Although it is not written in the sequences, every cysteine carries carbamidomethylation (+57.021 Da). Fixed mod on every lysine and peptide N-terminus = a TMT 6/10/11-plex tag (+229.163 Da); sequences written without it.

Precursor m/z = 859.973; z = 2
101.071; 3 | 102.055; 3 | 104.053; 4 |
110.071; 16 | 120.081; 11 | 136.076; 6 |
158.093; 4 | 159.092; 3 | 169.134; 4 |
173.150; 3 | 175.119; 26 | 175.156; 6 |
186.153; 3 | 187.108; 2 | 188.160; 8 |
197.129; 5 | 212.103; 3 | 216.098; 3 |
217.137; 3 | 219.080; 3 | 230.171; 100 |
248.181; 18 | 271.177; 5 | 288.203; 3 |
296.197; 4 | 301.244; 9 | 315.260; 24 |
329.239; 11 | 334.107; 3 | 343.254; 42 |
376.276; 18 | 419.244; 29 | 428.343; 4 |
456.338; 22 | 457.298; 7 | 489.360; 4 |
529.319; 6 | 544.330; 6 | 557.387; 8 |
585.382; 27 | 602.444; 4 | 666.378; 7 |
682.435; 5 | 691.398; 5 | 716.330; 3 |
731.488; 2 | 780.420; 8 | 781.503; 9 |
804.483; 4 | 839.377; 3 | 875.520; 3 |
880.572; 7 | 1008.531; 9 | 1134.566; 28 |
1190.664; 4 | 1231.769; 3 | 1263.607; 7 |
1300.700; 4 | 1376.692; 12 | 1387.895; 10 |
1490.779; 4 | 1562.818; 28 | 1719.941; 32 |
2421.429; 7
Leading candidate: LLEPVVSMSDMLR
P(correct): 0.99
Other possibilities: n/a
Modifications: only the fixed ones; Formula: C72[13C]4H132N17[15N]O22S2; Intensity explained: 59%; Cleavages seen: 9 of 12; Measured neutral mass: 1717.931 Da; Residues whose order the peaks leave open: S7-D10
Labelled peaks: 175.119: y1, 288.203: y2, 419.244: y3, 839.377: y7, 1134.566: y10, 1263.607: y11, 1376.692: y12, 343.254: b1, 456.338: b2, 585.382: b3, 682.435: b4, 781.503: b5, 880.572: b6, 1300.700: b10, 158.093: y1-NH3, 271.177: y2-NH3, 315.260: a1, 428.343: a2, 557.387: a3, 169.134: int PV-CO, 187.108: int VS, 197.129: int PV, 219.080: int SM, 296.197: int PVV, 334.107: int MSD, 102.055: imm. E, 104.053: imm. M, 230.171: intact tag

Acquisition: Taxonomy: Homo sapiens. Sample conditions: material: esophageal biopsy; multiplexed: Barrett's esophagus, paired adjacent normal and non-Barrett's control biopsies. Peptides were generated by digestion with trypsin. Instrument = Q Exactive HF-X. The software merged each recognised isotope cluster into one peak at charge 1.